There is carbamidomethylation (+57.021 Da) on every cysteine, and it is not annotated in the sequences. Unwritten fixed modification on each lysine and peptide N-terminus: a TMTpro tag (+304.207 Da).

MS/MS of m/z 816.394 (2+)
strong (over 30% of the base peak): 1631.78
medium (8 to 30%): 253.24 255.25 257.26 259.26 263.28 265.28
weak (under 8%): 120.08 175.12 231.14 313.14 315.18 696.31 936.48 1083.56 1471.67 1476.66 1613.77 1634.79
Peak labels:
175.12	y1 +R
696.31	y5
936.48	b6
1083.56	b7 +F
1631.78	prec
120.08	immonium F
Likeliest peptide: GLNMSEFVCDR (0.90)
Modified residues: only the fixed ones; Molecular formula: C62[13C]7H111N17[15N]2O22S2; Calculated monoisotopic mass: 1630.7768 Da; Bonds covered: 3 of 10; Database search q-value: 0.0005; Neutral mass: 1630.773 Da; Order not shown by the fragments: G1-E6, V8-D10

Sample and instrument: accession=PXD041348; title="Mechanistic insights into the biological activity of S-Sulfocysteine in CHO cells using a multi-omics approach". Material from Cricetulus griseus was analysed. Cell pellets lysed in RIPA, reduced/alkylated, on-bead trypsin digestion (KingFisher), TMTpro 16plex labeling, mixed, high-pH reversed-phase fractionation; nanoLC on Aurora C18 column with timsTOF Pro in DDA-PASEF positive mode. Sample details: run type: fraction series; strain: CHO-K1 GS; material: cells; extract: tryptic peptides, high pH reversed-phase fraction; fraction: fraction 3. Proteolytic enzyme: trypsin. Instrument: timsTOF Pro.